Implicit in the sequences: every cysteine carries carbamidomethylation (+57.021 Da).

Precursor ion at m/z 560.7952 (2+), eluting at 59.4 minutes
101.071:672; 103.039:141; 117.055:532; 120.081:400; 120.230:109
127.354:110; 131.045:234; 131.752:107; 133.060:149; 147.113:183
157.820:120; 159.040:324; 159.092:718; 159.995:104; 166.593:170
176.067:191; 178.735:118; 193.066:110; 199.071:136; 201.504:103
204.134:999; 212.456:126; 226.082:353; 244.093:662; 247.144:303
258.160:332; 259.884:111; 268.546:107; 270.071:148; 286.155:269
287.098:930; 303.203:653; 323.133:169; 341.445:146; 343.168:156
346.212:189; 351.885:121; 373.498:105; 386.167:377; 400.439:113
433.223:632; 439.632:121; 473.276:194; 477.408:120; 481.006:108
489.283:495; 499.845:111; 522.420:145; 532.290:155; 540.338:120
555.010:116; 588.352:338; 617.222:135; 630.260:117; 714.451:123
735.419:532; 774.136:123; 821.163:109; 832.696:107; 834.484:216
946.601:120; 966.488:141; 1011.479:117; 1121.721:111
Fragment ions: 101.07 (Q immonium), 120.08 (F immonium), 131.05 (a1), 147.11 (y1), 159.04 (b1), 159.09 (W immonium), 204.13 (y2), 247.14 (internal-VF), 258.16 (internal-VW-28), 270.07 (b2-17), 286.16 (internal-VW), 287.10 (b2), 303.20 (y3), 346.21 (internal-VFV), 386.17 (b3), 433.22 (internal-FVW), 489.28 (y4), 532.29 (internal-VFVW), 588.35 (y5), 735.42 (y6), 834.48 (y7)
Proposed peptide: [Carbamyl]-DQVFVWVGK - 99%
PTMs: carbamylation on the N-terminus | Calculated mass: 1119.5713 Da | Backbone bonds with an ion: 8 of 8 | Protein: Gelsolin (GSN, P06396) | Taxon: Homo sapiens | Observed mass: 1119.576 Da

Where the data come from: Material from Homo sapiens was analysed. Conditions of this sample: clinical group: histologically normal; time: adult; material: esophagus; extract: basic reversed-phase peptide fractionation; method: basic reversed-phase fractionation, LTQ Orbitrap Velos; fraction: 17. MS/MS fragmentation: HCD.